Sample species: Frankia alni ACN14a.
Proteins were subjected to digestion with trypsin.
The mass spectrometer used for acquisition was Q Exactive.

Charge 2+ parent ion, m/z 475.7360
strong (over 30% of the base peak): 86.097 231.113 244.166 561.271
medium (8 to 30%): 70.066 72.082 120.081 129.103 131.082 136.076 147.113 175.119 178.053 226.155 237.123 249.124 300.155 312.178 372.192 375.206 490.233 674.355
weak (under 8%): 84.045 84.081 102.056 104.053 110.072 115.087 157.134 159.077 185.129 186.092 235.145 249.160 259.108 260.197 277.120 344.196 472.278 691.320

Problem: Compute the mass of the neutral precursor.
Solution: M = (m/z − 1.00728) × 2 = 949.457 Da.

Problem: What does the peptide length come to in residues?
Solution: The peptide has 8 residues.

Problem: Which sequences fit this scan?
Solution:
1. EFLADMPK (confidence 0.99)

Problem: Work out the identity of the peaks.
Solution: Imm-P = 70.07; Imm-E-H2O = 84.05; Imm-K-NH3 = 84.08; Imm-L/I = 86.10; a1+ = 102.06; Imm-M = 104.05; Imm-F = 120.08; y1-H2O+ = 129.10; y1+ = 147.11; int(LA-CO) = 157.13; int(LA) = 185.13; y2-H2O+ = 226.16; y2+ = 244.17; a2+ = 249.12; b2-H2O+ = 259.11; b2+ = 277.12; int(LAD) = 300.16; b3-H2O+ = 372.19; y3+ = 375.21; y4+ = 490.23; y5+ = 561.27; y6+ = 674.36

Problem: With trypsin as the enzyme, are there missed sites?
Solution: No missed sites.

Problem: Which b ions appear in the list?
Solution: b2.